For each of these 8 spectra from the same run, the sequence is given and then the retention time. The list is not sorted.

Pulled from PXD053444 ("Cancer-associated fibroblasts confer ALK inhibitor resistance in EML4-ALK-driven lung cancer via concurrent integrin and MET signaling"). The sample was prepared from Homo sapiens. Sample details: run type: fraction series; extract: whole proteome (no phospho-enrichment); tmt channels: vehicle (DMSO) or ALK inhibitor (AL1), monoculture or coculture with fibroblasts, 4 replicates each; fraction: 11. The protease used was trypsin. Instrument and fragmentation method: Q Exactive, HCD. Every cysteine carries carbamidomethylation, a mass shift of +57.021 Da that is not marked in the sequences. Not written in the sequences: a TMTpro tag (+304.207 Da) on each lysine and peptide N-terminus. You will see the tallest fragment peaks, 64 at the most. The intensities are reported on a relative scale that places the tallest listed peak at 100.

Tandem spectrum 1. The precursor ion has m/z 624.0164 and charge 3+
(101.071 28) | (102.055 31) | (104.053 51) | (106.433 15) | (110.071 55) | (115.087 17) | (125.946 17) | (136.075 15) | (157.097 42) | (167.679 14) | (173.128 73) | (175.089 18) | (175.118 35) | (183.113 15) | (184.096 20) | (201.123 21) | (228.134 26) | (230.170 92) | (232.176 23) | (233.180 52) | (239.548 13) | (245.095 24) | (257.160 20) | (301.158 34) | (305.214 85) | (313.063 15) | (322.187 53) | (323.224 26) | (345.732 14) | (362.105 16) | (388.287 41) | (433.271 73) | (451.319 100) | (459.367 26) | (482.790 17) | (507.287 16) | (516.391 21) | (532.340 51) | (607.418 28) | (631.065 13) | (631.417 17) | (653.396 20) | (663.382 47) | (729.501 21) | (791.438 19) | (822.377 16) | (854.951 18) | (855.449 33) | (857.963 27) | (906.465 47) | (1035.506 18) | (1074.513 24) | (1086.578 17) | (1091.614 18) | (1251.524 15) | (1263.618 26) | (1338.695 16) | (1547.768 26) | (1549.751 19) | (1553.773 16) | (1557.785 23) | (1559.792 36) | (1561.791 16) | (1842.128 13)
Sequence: QVMQDELDRK [99%]
Ions assigned:
(101.071 28) Q immonium | (102.055 31) E immonium | (104.053 51) M immonium | (106.433 15) ? | (110.071 55) ? | (115.087 17) ? | (125.946 17) ? | (136.075 15) ? | (157.097 42) ? | (167.679 14) ? | (173.128 73) ? | (175.089 18) ? | (175.118 35) ? | (183.113 15) ? | (184.096 20) ? | (201.123 21) ? | (228.134 26) ? | (230.170 92) ? | (232.176 23) ? | (233.180 52) ? | (239.548 13) ? | (245.095 24) ? | (257.160 20) ? | (301.158 34) ? | (305.214 85) tag ion | (313.063 15) ? | (322.187 53) ? | (323.224 26) ? | (345.732 14) ? | (362.105 16) ? | (388.287 41) ? | (433.271 73) b1 | (451.319 100) y1 | (459.367 26) ? | (482.790 17) y5²⁺ | (507.287 16) ? | (516.391 21) ? | (532.340 51) b2 | (607.418 28) y2 | (631.065 13) ? | (631.417 17) ? | (653.396 20) ? | (663.382 47) b3 | (729.501 21) ? | (791.438 19) b4 | (822.377 16) ? | (854.951 18) ? | (855.449 33) ? | (857.963 27) ? | (906.465 47) b5 | (1035.506 18) b6 | (1074.513 24) ? | (1086.578 17) ? | (1091.614 18) ? | (1251.524 15) ? | (1263.618 26) b8 | (1338.695 16) y8 | (1547.768 26) ? | (1549.751 19) ? | (1553.773 16) ? | (1557.785 23) ? | (1559.792 36) ? | (1561.791 16) ? | (1842.128 13) ?
Elution time: 42.3 minutes

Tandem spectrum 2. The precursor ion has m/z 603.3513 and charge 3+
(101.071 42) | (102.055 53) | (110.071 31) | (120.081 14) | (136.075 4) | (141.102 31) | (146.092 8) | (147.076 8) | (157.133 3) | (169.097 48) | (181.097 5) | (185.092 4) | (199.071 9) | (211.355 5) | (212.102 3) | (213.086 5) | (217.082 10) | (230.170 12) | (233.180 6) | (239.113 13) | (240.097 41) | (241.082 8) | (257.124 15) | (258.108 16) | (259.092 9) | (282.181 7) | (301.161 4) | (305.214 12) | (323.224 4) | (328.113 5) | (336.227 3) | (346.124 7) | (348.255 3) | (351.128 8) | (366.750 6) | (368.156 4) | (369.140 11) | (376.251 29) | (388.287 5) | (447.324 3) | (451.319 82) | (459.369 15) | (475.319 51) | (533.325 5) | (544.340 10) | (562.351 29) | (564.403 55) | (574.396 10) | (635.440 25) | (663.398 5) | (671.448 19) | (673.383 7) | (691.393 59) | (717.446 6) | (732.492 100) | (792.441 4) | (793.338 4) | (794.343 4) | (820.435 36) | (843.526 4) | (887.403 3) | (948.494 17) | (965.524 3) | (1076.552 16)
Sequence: AVSEEQQPALK [99%]
Ions assigned:
(101.071 42) Q immonium | (102.055 53) E immonium | (110.071 31) ? | (120.081 14) ? | (136.075 4) ? | (141.102 31) internal PA-CO | (146.092 8) ? | (147.076 8) ? | (157.133 3) ? | (169.097 48) internal PA | (181.097 5) ? | (185.092 4) ? | (199.071 9) internal SE-H2O | (211.355 5) ? | (212.102 3) ? | (213.086 5) ? | (217.082 10) internal SE | (230.170 12) ? | (233.180 6) ? | (239.113 13) ? | (240.097 41) internal EQ-H2O | (241.082 8) internal EE-H2O | (257.124 15) internal QQ | (258.108 16) internal EQ | (259.092 9) internal EE | (282.181 7) internal PAL | (301.161 4) ? | (305.214 12) tag ion | (323.224 4) ? | (328.113 5) internal SEE-H2O | (336.227 3) ? | (346.124 7) internal SEE | (348.255 3) a1 | (351.128 8) ? | (366.750 6) y4²⁺ | (368.156 4) ? | (369.140 11) ? | (376.251 29) b1 | (388.287 5) ? | (447.324 3) a2 | (451.319 82) y1 | (459.369 15) ? | (475.319 51) b2 | (533.325 5) ? | (544.340 10) b3-H2O | (562.351 29) b3 | (564.403 55) y2 | (574.396 10) ? | (635.440 25) y3 | (663.398 5) a4 | (671.448 19) ? | (673.383 7) b4-H2O | (691.393 59) b4 | (717.446 6) ? | (732.492 100) y4 | (792.441 4) a5 | (793.338 4) ? | (794.343 4) ? | (820.435 36) b5 | (843.526 4) y5-NH3 | (887.403 3) ? | (948.494 17) b6 | (965.524 3) ? | (1076.552 16) b7
Elution time: 42.4 minutes

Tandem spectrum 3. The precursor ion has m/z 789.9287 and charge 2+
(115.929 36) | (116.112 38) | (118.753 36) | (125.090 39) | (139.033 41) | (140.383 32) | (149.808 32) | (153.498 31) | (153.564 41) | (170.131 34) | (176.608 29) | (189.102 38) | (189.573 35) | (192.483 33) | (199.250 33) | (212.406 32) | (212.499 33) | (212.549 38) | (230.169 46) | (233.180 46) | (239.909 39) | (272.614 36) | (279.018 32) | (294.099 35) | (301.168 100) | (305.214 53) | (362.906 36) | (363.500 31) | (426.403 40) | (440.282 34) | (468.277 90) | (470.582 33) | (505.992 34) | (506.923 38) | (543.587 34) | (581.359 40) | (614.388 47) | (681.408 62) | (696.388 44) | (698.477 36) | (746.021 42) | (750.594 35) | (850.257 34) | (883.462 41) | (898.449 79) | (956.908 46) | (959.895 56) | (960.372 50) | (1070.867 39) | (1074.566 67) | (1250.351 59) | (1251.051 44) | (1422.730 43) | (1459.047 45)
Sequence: YLDSDTEK [85%]
Ions assigned:
(115.929 36) ? | (116.112 38) ? | (118.753 36) ? | (125.090 39) ? | (139.033 41) ? | (140.383 32) ? | (149.808 32) ? | (153.498 31) ? | (153.564 41) ? | (170.131 34) ? | (176.608 29) ? | (189.102 38) ? | (189.573 35) ? | (192.483 33) ? | (199.250 33) ? | (212.406 32) ? | (212.499 33) ? | (212.549 38) ? | (230.169 46) ? | (233.180 46) ? | (239.909 39) ? | (272.614 36) ? | (279.018 32) ? | (294.099 35) ? | (301.168 100) ? | (305.214 53) tag ion | (362.906 36) ? | (363.500 31) ? | (426.403 40) ? | (440.282 34) a1 | (468.277 90) b1 | (470.582 33) ? | (505.992 34) ? | (506.923 38) ? | (543.587 34) ? | (581.359 40) b2 | (614.388 47) ? | (681.408 62) y3 | (696.388 44) b3 | (698.477 36) ? | (746.021 42) ? | (750.594 35) ? | (850.257 34) ? | (883.462 41) y5 | (898.449 79) b5 | (956.908 46) ? | (959.895 56) ? | (960.372 50) ? | (1070.867 39) ? | (1074.566 67) ? | (1250.351 59) ? | (1251.051 44) ? | (1422.730 43) ? | (1459.047 45) ?
Elution time: 44.0 minutes

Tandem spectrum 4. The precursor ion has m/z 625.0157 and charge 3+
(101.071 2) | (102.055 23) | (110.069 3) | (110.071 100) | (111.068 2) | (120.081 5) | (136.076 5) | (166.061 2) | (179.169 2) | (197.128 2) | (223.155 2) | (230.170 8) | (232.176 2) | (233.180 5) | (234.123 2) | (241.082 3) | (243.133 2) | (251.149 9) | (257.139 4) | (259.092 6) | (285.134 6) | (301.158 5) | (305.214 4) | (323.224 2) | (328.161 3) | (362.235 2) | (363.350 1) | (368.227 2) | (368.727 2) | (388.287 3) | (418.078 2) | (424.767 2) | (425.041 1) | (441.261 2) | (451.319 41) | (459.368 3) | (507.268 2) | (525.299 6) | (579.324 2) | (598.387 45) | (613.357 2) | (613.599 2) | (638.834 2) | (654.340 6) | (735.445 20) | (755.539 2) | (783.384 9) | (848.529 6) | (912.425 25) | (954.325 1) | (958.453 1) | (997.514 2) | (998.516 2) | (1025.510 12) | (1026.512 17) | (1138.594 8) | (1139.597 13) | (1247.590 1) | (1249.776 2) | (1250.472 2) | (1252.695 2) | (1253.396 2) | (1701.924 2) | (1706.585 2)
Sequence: GYEEEIIHFK [99%]
Ions assigned:
(101.071 2) ? | (102.055 23) E immonium | (110.069 3) ? | (110.071 100) H immonium | (111.068 2) ? | (120.081 5) F immonium | (136.076 5) Y immonium | (166.061 2) ? | (179.169 2) ? | (197.128 2) ? | (223.155 2) internal IH-CO | (230.170 8) ? | (232.176 2) ? | (233.180 5) ? | (234.123 2) ? | (241.082 3) internal EE-H2O | (243.133 2) internal EI | (251.149 9) internal IH | (257.139 4) internal HF-CO | (259.092 6) internal EE | (285.134 6) internal HF | (301.158 5) ? | (305.214 4) tag ion | (323.224 2) ? | (328.161 3) ? | (362.235 2) b1 | (363.350 1) ? | (368.227 2) y3²⁺ | (368.727 2) ? | (388.287 3) ? | (418.078 2) ? | (424.767 2) y4²⁺ | (425.041 1) ? | (441.261 2) ? | (451.319 41) y1 | (459.368 3) ? | (507.268 2) ? | (525.299 6) b2 | (579.324 2) ? | (598.387 45) y2 | (613.357 2) ? | (613.599 2) ? | (638.834 2) ? | (654.340 6) b3 | (735.445 20) y3 | (755.539 2) ? | (783.384 9) b4 | (848.529 6) y4 | (912.425 25) b5 | (954.325 1) ? | (958.453 1) ? | (997.514 2) a6 | (998.516 2) ? | (1025.510 12) b6 | (1026.512 17) ? | (1138.594 8) b7 | (1139.597 13) ? | (1247.590 1) ? | (1249.776 2) ? | (1250.472 2) ? | (1252.695 2) ? | (1253.396 2) ? | (1701.924 2) ? | (1706.585 2) ?
Elution time: 56.0 minutes

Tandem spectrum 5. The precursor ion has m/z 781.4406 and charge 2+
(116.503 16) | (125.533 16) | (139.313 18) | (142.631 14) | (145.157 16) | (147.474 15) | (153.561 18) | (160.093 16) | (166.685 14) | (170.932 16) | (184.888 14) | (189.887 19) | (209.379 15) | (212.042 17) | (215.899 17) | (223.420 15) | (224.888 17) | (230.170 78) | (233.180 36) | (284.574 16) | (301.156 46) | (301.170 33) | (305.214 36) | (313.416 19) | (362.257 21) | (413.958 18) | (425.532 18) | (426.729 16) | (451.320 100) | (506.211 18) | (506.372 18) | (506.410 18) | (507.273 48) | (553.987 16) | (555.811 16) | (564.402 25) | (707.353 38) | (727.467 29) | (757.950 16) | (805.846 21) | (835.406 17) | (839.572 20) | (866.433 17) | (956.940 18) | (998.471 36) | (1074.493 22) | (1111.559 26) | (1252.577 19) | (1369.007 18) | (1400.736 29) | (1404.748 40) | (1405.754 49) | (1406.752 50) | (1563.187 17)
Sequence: SDAEQYLK [99%]
Ions assigned:
(116.503 16) ? | (125.533 16) ? | (139.313 18) ? | (142.631 14) ? | (145.157 16) ? | (147.474 15) ? | (153.561 18) ? | (160.093 16) ? | (166.685 14) ? | (170.932 16) ? | (184.888 14) ? | (189.887 19) ? | (209.379 15) ? | (212.042 17) ? | (215.899 17) ? | (223.420 15) ? | (224.888 17) ? | (230.170 78) ? | (233.180 36) ? | (284.574 16) ? | (301.156 46) ? | (301.170 33) ? | (305.214 36) tag ion | (313.416 19) ? | (362.257 21) ? | (413.958 18) ? | (425.532 18) ? | (426.729 16) ? | (451.320 100) y1 | (506.211 18) ? | (506.372 18) ? | (506.410 18) ? | (507.273 48) b2 | (553.987 16) ? | (555.811 16) ? | (564.402 25) y2 | (707.353 38) b4 | (727.467 29) y3 | (757.950 16) ? | (805.846 21) ? | (835.406 17) b5 | (839.572 20) ? | (866.433 17) ? | (956.940 18) ? | (998.471 36) b6 | (1074.493 22) ? | (1111.559 26) b7 | (1252.577 19) ? | (1369.007 18) ? | (1400.736 29) ? | (1404.748 40) ? | (1405.754 49) ? | (1406.752 50) ? | (1563.187 17) ?
Elution time: 46.7 minutes

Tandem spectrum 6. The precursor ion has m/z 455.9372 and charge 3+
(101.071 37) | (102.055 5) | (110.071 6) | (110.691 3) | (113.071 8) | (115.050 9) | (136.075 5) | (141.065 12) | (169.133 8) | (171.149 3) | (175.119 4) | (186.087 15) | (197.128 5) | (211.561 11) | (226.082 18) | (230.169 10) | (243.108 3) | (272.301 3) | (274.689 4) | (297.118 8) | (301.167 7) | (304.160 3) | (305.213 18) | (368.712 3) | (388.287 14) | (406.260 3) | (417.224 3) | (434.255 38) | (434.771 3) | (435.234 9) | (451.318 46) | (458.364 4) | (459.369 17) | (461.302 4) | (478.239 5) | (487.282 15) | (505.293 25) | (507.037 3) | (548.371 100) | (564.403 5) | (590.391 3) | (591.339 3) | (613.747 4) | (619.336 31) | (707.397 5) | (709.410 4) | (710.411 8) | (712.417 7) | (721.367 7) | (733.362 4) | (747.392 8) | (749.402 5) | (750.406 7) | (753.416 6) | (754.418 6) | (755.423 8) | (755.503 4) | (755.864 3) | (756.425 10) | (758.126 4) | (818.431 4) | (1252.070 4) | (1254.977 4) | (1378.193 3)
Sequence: EANQAPK [99%]
Ions assigned:
(101.071 37) Q immonium | (102.055 5) E immonium | (110.071 6) ? | (110.691 3) ? | (113.071 8) ? | (115.050 9) ? | (136.075 5) ? | (141.065 12) ? | (169.133 8) ? | (171.149 3) ? | (175.119 4) ? | (186.087 15) internal AN | (197.128 5) ? | (211.561 11) ? | (226.082 18) ? | (230.169 10) ? | (243.108 3) internal NQ | (272.301 3) ? | (274.689 4) y2²⁺ | (297.118 8) ? | (301.167 7) ? | (304.160 3) ? | (305.213 18) tag ion | (368.712 3) ? | (388.287 14) ? | (406.260 3) a1 | (417.224 3) ? | (434.255 38) b1 | (434.771 3) ? | (435.234 9) ? | (451.318 46) y1 | (458.364 4) ? | (459.369 17) ? | (461.302 4) ? | (478.239 5) ? | (487.282 15) b2-H2O | (505.293 25) b2 | (507.037 3) ? | (548.371 100) y2 | (564.403 5) ? | (590.391 3) ? | (591.339 3) a3 | (613.747 4) ? | (619.336 31) b3 | (707.397 5) ? | (709.410 4) ? | (710.411 8) ? | (712.417 7) ? | (721.367 7) ? | (733.362 4) ? | (747.392 8) b4 | (749.402 5) ? | (750.406 7) ? | (753.416 6) ? | (754.418 6) ? | (755.423 8) ? | (755.503 4) ? | (755.864 3) ? | (756.425 10) ? | (758.126 4) ? | (818.431 4) b5 | (1252.070 4) ? | (1254.977 4) ? | (1378.193 3) ?
Elution time: 28.3 minutes

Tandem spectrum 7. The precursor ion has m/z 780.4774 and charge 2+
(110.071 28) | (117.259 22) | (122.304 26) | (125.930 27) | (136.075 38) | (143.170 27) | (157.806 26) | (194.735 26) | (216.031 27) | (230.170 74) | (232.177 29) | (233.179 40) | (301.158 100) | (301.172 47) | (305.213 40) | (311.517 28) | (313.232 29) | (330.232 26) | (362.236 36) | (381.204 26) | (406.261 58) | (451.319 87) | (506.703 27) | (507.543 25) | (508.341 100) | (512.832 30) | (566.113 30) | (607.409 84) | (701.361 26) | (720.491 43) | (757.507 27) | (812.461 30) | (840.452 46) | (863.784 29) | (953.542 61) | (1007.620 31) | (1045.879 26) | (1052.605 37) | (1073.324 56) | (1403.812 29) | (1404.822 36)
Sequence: TFTWLVGK [99%]
Ions assigned:
(110.071 28) ? | (117.259 22) ? | (122.304 26) ? | (125.930 27) ? | (136.075 38) ? | (143.170 27) ? | (157.806 26) ? | (194.735 26) ? | (216.031 27) ? | (230.170 74) ? | (232.177 29) ? | (233.179 40) ? | (301.158 100) ? | (301.172 47) ? | (305.213 40) tag ion | (311.517 28) ? | (313.232 29) ? | (330.232 26) ? | (362.236 36) ? | (381.204 26) ? | (406.261 58) b1 | (451.319 87) y1 | (506.703 27) ? | (507.543 25) ? | (508.341 100) y2 | (512.832 30) ? | (566.113 30) ? | (607.409 84) y3 | (701.361 26) ? | (720.491 43) y4 | (757.507 27) ? | (812.461 30) a4 | (840.452 46) b4 | (863.784 29) ? | (953.542 61) b5 | (1007.620 31) y6 | (1045.879 26) ? | (1052.605 37) b6 | (1073.324 56) ? | (1403.812 29) ? | (1404.822 36) ?
Elution time: 69.0 minutes

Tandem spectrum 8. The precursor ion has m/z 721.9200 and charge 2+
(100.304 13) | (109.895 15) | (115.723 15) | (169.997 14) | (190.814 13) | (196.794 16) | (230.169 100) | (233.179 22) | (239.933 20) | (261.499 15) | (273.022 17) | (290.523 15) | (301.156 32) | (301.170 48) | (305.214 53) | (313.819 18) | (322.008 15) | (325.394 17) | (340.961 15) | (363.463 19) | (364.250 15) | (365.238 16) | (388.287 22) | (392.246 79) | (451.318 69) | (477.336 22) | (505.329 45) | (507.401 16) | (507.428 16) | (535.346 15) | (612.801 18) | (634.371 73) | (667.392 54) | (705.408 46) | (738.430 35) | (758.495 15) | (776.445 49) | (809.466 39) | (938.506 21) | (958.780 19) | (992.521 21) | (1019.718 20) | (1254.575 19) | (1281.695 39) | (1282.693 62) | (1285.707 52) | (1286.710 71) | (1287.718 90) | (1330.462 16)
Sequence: SLEAASEK [99%]
Ions assigned:
(100.304 13) ? | (109.895 15) ? | (115.723 15) ? | (169.997 14) ? | (190.814 13) ? | (196.794 16) ? | (230.169 100) ? | (233.179 22) ? | (239.933 20) ? | (261.499 15) ? | (273.022 17) ? | (290.523 15) ? | (301.156 32) ? | (301.170 48) ? | (305.214 53) tag ion | (313.819 18) ? | (322.008 15) ? | (325.394 17) ? | (340.961 15) ? | (363.463 19) ? | (364.250 15) a1 | (365.238 16) ? | (388.287 22) ? | (392.246 79) b1 | (451.318 69) y1 | (477.336 22) a2 | (505.329 45) b2 | (507.401 16) ? | (507.428 16) ? | (535.346 15) ? | (612.801 18) ? | (634.371 73) b3 | (667.392 54) y3 | (705.408 46) b4 | (738.430 35) y4 | (758.495 15) ? | (776.445 49) b5 | (809.466 39) y5 | (938.506 21) y6 | (958.780 19) ? | (992.521 21) b7 | (1019.718 20) ? | (1254.575 19) ? | (1281.695 39) ? | (1282.693 62) ? | (1285.707 52) ? | (1286.710 71) ? | (1287.718 90) ? | (1330.462 16) ?
Elution time: 39.1 minutes